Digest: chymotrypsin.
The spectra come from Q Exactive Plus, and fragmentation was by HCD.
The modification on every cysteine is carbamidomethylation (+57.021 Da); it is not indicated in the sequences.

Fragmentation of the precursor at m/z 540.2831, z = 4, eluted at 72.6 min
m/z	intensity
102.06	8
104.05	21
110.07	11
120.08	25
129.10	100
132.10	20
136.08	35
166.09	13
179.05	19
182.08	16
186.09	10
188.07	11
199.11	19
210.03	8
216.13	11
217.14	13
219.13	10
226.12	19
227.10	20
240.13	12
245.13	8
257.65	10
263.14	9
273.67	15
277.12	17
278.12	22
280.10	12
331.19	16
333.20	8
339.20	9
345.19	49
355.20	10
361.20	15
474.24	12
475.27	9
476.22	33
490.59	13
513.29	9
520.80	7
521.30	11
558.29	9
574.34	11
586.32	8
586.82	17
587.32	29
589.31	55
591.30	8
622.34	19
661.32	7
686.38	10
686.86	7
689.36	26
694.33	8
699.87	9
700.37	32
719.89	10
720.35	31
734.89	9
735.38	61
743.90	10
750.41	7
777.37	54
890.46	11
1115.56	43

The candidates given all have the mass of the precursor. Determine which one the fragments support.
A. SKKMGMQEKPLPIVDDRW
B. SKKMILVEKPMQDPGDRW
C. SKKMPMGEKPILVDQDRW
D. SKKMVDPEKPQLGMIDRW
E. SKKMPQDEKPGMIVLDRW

SKKMVDPEKPQLGMIDRW, choice D. Matched b and y ions stand at 4 for A, 4 for B, 5 for C, 18 for D and 6 for E.

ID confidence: 0.99
Ions assigned:
102.06  imm E
104.05  imm M
199.11  b2-NH3
216.13  b2
217.14  internal MI-CO
226.12  internal PQ
227.10  internal PE
245.13  internal MI
339.20  internal PQL
345.19  b6++
355.20  internal PEK
361.20  y2
474.24  internal KMVD
475.27  b4
476.22  y3
490.59  y12+++
558.29  y9++
574.34  b5
589.31  y4
622.34  y10++
686.86  y11++
689.36  b6
719.89  b13++
720.35  y5
735.38  y12++
777.37  y6
890.46  y7
1115.56  y9